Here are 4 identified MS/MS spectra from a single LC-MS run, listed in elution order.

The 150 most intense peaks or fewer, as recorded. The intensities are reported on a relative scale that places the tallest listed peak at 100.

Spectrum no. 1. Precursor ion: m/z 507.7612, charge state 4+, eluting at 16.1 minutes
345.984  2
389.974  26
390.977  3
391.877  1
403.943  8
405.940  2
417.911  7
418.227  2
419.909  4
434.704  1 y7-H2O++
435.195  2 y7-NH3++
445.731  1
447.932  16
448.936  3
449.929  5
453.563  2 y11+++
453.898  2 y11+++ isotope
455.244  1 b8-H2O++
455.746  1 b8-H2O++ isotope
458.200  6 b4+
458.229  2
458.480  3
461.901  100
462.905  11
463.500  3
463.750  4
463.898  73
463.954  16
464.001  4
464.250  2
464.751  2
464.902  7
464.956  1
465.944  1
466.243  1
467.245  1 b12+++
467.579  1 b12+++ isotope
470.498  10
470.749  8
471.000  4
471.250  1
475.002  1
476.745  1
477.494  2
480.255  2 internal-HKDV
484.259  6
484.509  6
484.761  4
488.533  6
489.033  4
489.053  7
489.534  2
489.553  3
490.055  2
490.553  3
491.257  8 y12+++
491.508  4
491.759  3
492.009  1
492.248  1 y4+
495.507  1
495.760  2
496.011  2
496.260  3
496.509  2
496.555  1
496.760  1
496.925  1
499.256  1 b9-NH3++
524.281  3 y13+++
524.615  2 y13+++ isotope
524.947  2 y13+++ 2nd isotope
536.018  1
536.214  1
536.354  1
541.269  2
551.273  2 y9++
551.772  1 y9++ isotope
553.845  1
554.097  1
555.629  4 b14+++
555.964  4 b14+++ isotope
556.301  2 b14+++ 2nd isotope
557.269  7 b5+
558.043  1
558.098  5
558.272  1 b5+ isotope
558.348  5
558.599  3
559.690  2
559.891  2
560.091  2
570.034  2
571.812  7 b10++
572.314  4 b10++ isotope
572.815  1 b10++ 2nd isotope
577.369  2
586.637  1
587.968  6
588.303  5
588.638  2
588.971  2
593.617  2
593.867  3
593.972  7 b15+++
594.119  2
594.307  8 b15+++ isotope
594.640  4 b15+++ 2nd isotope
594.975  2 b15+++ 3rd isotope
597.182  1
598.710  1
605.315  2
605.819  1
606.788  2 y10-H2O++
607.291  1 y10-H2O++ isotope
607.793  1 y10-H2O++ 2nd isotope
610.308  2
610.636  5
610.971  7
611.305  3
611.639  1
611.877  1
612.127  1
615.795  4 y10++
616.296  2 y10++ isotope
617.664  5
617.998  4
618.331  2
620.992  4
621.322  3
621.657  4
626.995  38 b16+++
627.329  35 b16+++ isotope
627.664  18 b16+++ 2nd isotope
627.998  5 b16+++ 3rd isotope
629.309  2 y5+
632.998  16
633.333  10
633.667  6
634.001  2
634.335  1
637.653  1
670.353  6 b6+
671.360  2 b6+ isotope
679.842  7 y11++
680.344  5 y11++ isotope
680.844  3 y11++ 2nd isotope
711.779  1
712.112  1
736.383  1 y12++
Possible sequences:
1. RDGEVIKESKQEHKDVM (confidence 0.99)
Calculated mass: 2027.0106 Da; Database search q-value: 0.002; Protein: Glial fibrillary acidic protein (GFAP, P14136); Protein positions: 416-432

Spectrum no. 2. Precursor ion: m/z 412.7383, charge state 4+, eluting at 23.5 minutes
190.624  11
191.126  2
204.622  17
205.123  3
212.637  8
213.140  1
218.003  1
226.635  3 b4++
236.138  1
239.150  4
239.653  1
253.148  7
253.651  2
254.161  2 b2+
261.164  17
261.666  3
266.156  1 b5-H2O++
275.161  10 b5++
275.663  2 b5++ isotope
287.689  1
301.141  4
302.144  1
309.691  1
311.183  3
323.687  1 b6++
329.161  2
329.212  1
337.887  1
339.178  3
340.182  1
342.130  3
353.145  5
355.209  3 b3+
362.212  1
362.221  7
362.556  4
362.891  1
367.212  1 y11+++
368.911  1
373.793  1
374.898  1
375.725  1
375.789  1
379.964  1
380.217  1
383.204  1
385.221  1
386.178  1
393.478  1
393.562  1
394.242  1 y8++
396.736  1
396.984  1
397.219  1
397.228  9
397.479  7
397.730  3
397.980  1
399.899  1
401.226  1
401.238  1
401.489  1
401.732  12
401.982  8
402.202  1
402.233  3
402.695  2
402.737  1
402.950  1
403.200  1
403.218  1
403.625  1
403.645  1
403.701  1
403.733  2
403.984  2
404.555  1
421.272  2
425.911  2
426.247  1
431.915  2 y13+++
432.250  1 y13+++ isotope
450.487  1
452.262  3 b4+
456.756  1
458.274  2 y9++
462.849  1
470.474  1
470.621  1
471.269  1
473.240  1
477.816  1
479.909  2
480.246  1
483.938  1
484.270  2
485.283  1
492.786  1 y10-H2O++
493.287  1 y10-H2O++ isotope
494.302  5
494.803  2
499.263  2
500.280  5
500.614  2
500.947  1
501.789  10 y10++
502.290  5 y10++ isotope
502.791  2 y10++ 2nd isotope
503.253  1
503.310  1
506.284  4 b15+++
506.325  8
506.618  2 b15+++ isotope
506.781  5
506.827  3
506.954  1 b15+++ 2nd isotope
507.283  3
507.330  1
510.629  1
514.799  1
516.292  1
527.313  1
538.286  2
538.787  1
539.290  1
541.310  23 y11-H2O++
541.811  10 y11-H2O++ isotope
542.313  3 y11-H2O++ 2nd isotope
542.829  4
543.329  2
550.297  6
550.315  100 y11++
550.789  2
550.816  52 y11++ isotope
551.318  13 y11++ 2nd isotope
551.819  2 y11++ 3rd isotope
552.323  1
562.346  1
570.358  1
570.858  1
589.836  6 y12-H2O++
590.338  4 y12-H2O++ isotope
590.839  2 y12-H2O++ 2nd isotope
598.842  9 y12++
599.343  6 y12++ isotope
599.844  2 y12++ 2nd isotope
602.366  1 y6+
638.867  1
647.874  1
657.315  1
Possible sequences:
1. PRTPPPSQGKGRGLSL (confidence 0.90)
Calculated mass: 1646.9216 Da; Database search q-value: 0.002; Protein: Myelin basic protein (MBP, P02686); Protein positions: 230-245

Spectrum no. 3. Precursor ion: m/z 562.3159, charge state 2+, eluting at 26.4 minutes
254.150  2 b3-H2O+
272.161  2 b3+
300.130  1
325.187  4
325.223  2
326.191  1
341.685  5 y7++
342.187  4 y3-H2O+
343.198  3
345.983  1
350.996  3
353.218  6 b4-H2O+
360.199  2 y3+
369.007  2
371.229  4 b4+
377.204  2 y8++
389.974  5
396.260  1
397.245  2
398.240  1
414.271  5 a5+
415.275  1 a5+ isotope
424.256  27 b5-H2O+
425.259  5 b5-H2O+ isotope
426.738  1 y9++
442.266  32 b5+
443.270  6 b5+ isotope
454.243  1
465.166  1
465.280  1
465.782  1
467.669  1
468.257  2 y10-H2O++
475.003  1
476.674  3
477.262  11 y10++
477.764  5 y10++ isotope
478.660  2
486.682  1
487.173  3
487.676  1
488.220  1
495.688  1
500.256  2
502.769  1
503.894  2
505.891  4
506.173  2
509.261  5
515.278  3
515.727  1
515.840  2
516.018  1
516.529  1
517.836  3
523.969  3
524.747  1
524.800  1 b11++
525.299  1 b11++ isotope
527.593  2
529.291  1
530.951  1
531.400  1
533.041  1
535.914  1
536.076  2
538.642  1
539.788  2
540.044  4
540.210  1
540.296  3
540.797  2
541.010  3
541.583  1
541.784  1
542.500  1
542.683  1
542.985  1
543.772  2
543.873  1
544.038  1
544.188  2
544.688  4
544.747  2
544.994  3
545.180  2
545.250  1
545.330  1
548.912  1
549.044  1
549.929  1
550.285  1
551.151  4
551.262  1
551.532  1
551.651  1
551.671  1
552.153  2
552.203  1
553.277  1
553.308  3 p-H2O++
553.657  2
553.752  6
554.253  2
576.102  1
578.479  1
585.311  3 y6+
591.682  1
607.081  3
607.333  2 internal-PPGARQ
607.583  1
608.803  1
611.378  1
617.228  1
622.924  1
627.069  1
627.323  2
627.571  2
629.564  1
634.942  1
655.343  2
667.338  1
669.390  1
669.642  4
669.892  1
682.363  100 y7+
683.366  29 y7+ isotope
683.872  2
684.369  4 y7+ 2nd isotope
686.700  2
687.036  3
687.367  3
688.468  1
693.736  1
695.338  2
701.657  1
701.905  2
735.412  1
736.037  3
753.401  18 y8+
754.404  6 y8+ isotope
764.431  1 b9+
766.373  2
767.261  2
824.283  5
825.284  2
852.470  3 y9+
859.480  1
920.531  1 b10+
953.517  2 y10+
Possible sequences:
1. AVTVAPPGARQG (confidence 0.99)
Calculated mass: 1122.6146 Da; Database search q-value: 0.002; Protein: Heterogeneous nuclear ribonucleoprotein U (HNRNPU, Q00839); Protein positions: 195-206

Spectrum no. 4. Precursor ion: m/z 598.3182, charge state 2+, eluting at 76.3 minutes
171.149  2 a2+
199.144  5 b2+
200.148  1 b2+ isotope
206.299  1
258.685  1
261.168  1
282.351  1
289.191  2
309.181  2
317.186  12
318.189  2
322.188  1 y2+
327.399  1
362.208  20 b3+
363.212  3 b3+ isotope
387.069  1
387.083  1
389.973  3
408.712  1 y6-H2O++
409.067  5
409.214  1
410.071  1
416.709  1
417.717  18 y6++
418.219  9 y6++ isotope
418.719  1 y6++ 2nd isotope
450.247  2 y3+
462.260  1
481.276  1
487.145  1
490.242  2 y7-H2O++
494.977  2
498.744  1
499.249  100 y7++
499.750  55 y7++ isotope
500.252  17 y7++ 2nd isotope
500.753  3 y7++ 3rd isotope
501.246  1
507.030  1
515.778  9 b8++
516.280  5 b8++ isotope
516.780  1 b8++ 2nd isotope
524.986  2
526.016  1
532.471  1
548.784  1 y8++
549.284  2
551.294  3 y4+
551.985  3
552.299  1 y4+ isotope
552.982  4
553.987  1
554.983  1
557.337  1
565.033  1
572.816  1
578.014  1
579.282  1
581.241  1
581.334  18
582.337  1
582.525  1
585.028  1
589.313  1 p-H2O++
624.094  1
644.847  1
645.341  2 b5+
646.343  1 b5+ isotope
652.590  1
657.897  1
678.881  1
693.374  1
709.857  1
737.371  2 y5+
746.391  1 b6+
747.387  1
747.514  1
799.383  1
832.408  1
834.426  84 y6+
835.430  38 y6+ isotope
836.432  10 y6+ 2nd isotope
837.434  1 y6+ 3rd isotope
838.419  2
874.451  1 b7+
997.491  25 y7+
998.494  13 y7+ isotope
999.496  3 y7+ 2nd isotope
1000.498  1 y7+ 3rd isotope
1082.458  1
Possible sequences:
1. VVYPWTQRF (confidence 0.90)
Calculated mass: 1194.6186 Da

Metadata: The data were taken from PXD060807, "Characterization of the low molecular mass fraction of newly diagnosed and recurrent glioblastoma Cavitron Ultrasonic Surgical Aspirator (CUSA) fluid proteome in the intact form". The sample material stems from Homo sapiens. Protease treatment was omitted before the peptides were measured. Data were collected on LTQ Orbitrap Elite.